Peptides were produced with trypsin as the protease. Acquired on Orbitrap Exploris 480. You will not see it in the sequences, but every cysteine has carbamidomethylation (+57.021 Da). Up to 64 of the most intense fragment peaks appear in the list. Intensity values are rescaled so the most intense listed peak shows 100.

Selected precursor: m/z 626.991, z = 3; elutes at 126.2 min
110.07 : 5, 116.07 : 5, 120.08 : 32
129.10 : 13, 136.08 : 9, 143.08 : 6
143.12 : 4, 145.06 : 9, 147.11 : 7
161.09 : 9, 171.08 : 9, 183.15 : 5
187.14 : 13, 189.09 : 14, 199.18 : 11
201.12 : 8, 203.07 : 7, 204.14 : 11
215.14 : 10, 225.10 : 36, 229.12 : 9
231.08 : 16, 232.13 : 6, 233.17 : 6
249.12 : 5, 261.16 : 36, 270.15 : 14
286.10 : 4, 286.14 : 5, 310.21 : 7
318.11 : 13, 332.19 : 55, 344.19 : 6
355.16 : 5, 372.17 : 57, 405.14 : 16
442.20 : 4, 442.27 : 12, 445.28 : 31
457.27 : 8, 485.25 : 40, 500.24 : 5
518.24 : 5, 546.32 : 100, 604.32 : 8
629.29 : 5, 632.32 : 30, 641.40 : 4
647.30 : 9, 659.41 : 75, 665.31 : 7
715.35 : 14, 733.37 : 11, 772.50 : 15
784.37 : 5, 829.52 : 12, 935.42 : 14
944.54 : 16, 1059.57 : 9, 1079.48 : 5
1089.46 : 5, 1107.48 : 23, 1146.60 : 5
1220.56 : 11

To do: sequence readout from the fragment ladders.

Precursor record: m/z 626.991 | charge 3+ | neutral mass 1877.951 Da.

Beginning at water plus a proton (19.018), read the y ions from the C-terminus:
y1 147.11: +128.09 = K
y2 204.14: +57.03 = G
y3 261.16: +57.02 = G
y4 332.19: +71.03 = A
y5 445.28: +113.09 = L/I
y6 546.32: +101.04 = T
y7 659.41: +113.09 = L/I
y8 772.50: +113.09 = L/I
y9 829.52: +57.02 = G
y10 944.54: +115.02 = possibly D
y11 1059.57: +115.03 = D
y12 1146.60: +87.03 = S
Difference between MH+ and the last y ion: 732.36 = an unassigned stretch

b series, read from the N-terminus, beginning at a proton (1.007):
b2 225.10: +224.09 = a mass that would fit H + S
b3 372.17: +147.07 = F
b4 485.25: +113.08 = L/I
b5 632.32: +147.07 = F
b6 733.37: +101.05 = T
b8 935.42: +202.05 = a mass that would fit D + S
b10 1107.48: +172.06 = a mass that would fit D + G
b11 1220.56: +113.08 = L/I

So far the sequence reads [224.09 Da]FLFTSD[115.02 Da]GLLTLAGGK, with masses in place of the unread parts. I and L are not distinguished.

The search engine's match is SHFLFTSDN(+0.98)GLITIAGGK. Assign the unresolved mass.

SH weighs 224.091, for the gap of 224.09.
N(+0.98) weighs 115.027, for the gap of 115.02.
Whole peptide: calculated 1877.952 Da, measured 1877.951.

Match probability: 99%
Fragment matches: 147.11: y1 +K; 204.14: y2 +G; 261.16: y3 +G; 332.19: y4 +A; 445.28: y5 +I; 546.32: y6 +T; 659.41: y7 +I; 772.50: y8 +L; 829.52: y9 +G; 944.54: y10 +N(+0.98); 1059.57: y11 +D; 1146.60: y12 +S; 225.10: b2 +SH; 372.17: b3 +F; 485.25: b4 +L; 632.32: b5 +F; 733.37: b6 +T; 935.42: b8 +SD; 1107.48: b10 +N(+0.98)G; 1220.56: b11 +L; 129.10: y1-H2O; 641.40: y7-H2O; 715.35: b6-H2O; 1089.46: b10-H2O; 604.32: a5; 1079.48: a10; 161.09: TS-CO internal; 171.08: TS-H2O internal; 187.14: IT-CO internal; 189.09: TS internal; 203.07: SD internal; 215.14: IT internal; 249.12: FT internal; 286.14: N(+0.98)GL internal; 110.07: H immonium; 120.08: F immonium